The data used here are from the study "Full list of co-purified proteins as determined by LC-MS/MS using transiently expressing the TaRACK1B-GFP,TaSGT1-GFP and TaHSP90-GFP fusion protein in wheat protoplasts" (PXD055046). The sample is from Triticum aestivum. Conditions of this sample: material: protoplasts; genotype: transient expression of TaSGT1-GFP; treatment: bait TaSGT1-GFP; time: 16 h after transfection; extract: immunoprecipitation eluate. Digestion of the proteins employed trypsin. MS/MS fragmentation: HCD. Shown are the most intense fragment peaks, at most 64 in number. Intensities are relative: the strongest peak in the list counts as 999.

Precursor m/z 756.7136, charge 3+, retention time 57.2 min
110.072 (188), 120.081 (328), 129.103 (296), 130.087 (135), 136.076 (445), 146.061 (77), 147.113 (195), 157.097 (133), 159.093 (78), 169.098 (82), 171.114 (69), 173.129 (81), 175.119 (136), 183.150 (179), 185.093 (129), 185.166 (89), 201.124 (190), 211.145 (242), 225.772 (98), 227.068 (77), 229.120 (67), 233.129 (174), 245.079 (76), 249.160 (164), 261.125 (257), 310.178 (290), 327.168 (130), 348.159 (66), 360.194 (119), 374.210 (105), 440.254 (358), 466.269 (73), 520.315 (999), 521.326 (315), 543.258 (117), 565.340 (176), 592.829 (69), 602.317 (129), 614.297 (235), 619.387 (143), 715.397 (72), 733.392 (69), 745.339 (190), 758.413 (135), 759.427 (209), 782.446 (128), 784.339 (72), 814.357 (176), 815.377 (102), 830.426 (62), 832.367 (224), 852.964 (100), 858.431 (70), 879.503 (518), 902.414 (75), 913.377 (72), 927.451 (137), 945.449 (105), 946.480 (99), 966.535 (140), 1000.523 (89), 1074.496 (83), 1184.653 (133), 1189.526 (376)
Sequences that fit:
1. YIEHAMSIEDLSPYVPLYK	high
Molecular formula: C106H158N22O31S
Precursor error: +0.2 ppm
Bond coverage: 14 of 18
Measured neutral mass: 2267.119 Da
Order not shown by the fragments: Y1-H4, P16-L17
Peak labels:
imm. H: 110.072
y1-H2O: 129.103
y1-NH3: 130.087
imm. Y: 136.076
y1: 147.113
int SP-CO: 157.097
int SI-CO: 173.129
int PL-CO: 183.150
int SP: 185.093
int SI: 201.124
int PL: 211.145
int ED-H2O: 227.068
int DL: 229.120
int PY-CO: 233.129
int ED: 245.079
a2: 249.160
int PY: 261.125
y2: 310.178
int SPY: 348.159
int PYV: 360.194
int PLY: 374.210
y7++: 440.254
y4: 520.315
b4: 543.258
b5: 614.297
y5: 619.387
int PYVPLY: 733.392
b6: 745.339
y6: 782.446
b7-H2O: 814.357
b7: 832.367
y7: 879.503
b8-H2O: 927.451
b8: 945.449
y8: 966.535
b9: 1074.496
b10: 1189.526